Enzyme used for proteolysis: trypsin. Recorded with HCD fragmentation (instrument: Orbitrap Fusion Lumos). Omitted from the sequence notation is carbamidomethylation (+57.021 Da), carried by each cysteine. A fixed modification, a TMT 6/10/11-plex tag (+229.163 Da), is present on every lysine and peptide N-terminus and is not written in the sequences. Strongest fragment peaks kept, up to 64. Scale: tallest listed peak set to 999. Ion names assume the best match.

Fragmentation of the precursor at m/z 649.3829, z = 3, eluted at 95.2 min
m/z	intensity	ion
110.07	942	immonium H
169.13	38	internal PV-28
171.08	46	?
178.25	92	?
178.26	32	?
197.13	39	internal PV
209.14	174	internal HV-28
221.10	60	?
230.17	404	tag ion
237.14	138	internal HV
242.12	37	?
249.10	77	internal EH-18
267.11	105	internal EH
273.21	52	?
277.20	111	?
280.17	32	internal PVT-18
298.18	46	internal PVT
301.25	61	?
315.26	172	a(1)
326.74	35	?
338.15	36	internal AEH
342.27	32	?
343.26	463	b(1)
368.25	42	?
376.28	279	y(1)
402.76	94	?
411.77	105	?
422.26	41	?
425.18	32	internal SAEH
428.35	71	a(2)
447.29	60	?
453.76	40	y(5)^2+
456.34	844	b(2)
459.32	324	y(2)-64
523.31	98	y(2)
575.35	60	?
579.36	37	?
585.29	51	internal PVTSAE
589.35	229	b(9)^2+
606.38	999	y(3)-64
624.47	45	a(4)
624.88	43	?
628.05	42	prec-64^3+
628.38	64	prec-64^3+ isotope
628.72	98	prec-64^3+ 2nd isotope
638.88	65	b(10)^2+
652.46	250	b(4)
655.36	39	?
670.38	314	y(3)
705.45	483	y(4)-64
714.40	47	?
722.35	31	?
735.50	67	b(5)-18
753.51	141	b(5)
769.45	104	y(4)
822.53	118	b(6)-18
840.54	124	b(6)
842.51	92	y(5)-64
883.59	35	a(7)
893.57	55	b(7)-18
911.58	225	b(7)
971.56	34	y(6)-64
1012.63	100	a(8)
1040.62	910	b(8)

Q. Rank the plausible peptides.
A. IIPVTSAEHVFM(+15.99)K, confident, 99%

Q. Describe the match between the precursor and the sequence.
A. The calculated m/z is 649.3777, so the error is +8.0 ppm.

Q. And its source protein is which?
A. TrkA-N domain protein (Dhaf_1585, B8FPB0), residues 184 to 196.

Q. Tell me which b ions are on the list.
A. b1, b2, b4, b5, b6, b7, b8, b9 and b10.

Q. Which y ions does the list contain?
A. y1, y2, y3, y4 and y5.